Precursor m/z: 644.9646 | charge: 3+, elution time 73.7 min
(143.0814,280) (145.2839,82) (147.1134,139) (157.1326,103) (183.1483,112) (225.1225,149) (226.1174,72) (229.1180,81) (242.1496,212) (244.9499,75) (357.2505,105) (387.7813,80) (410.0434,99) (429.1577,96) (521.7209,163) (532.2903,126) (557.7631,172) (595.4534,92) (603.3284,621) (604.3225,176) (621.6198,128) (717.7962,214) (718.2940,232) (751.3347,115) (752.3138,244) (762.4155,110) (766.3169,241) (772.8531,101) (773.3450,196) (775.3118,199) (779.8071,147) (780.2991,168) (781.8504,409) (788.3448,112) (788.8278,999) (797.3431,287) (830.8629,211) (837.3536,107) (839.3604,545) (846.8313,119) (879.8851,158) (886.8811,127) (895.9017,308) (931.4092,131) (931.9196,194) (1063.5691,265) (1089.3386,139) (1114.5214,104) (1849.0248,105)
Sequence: AAIDWFDGKEFSGNPIK, carrying a calcium ion in place of two protons (+37.947 Da) at an undetermined site
Assignment confidence: highly likely
Precursor neutral mass: 1931.872 Da
Peaks accounted for: y1 +K at 147.1134, y3 +PI at 357.2505, y7 at 762.4155, y10 +GKE[Cation:Ca] at 1114.5214, y10²⁺ at 557.7631, y13²⁺ +WFD at 781.8504, y14²⁺ +D at 839.3604, y15²⁺ +I at 895.9017, y16²⁺ +A at 931.4092, b2 +AA at 143.0814, b14²⁺ at 788.8278, b15²⁺ +P at 837.3536, y13-H2O²⁺ at 772.8531, y13-NH3²⁺ at 773.3450, y14-NH3²⁺ at 830.8629, b14-H2O²⁺ at 779.8071, b14-NH3²⁺ at 780.2991, int ID at 229.1180

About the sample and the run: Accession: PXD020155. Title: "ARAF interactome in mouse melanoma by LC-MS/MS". The sample under study is from Mus musculus. Recorded for this sample: strain: NRAS-mutated mouse melanoma cells; material: cultured melanoma cells; medium: HAM F-12 with 10% fetal bovine serum; extract: anti-ARAF immunoprecipitation, on-bead tryptic digest. Proteins were subjected to digestion with trypsin. Mass spectrometer Q Exactive HF-X, fragmentation HCD.